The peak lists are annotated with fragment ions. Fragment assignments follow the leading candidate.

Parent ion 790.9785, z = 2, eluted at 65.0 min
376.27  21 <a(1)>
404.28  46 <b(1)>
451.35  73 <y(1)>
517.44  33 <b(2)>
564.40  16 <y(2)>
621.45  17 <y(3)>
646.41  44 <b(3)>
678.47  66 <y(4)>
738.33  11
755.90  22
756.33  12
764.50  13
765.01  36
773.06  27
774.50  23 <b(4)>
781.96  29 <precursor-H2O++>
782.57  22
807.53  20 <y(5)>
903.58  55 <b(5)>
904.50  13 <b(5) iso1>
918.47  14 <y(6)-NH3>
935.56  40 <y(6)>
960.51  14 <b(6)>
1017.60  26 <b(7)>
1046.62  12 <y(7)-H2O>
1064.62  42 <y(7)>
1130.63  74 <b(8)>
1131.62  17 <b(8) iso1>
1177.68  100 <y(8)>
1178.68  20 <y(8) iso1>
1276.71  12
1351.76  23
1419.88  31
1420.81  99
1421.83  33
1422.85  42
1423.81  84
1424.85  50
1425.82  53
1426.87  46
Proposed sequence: (+304.21)-VLEQEGGIK(+304.21), secure, 99%
Calculated mass: 1579.9431 Da
Precursor mass error: -0.4 ppm
Cleavages seen: 8 of 8
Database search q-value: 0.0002
Protein: histidine kinase (KY5_5722c, A0A291QG21)
Location: 353-361
Neutral mass: 1579.942 Da
Residues whose order the peaks leave open: none

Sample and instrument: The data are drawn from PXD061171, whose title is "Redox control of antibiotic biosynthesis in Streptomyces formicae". Source species: Streptomyces formicae. Recorded for this sample: material: whole-cell biomass; medium: SFM agar; time: 5 days growth. The digesting enzyme was trypsin. Instrument = Orbitrap Eclipse; fragmentation = CID. The fragment scans are low resolution (about ±0.5 m/z).